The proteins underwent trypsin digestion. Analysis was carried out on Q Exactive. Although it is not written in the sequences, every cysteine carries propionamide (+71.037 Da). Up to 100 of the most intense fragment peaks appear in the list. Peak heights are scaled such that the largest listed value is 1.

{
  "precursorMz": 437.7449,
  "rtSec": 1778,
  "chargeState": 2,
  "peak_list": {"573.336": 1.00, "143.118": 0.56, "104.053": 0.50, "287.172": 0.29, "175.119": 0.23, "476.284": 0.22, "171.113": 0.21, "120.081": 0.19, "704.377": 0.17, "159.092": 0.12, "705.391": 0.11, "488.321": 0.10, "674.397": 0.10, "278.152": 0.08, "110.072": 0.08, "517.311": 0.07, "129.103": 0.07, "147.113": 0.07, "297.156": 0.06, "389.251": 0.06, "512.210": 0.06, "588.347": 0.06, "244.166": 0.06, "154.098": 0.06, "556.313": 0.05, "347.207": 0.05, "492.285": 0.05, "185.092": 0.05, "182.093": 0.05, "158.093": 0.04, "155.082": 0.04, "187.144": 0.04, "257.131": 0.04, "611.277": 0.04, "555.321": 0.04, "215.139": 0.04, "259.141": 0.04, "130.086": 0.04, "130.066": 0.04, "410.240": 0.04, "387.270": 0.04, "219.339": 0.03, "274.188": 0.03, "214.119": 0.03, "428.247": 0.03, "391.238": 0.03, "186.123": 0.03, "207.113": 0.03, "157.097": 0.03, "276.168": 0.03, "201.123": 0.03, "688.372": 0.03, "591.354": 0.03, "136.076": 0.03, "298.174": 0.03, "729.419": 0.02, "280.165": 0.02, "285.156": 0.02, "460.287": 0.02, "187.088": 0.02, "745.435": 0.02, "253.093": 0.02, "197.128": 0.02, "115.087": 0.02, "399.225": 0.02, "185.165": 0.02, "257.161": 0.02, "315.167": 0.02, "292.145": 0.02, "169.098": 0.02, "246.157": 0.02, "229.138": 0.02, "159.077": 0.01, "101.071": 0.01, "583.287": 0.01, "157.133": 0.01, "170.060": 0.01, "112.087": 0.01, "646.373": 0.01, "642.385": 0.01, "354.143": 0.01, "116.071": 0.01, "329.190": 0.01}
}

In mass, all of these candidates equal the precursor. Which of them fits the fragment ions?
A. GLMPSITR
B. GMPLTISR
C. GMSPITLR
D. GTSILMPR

Option: A; peptide: GLMPSITR.

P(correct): 0.99
Annotation: Imm-M = 104.05, Imm-R-NH3 = 112.09, a_2 = 143.12, internal PS-CO = 157.10, y_1-NH3 = 158.09, b_2 = 171.11, y_1 = 175.12, internal PS = 185.09, internal IT-CO = 187.14, internal IT-H2O = 197.13, internal SI = 201.12, internal IT = 215.14, y_2-NH3 = 259.14, y_2 = 276.17, internal PSI-H2O = 280.17, y_5++ = 287.17, internal PSI = 298.17, y_3 = 389.25, internal PSIT = 399.23, y_4 = 476.28, y_5-H2O = 555.32, y_5-NH3 = 556.31, y_5 = 573.34, y_6 = 704.38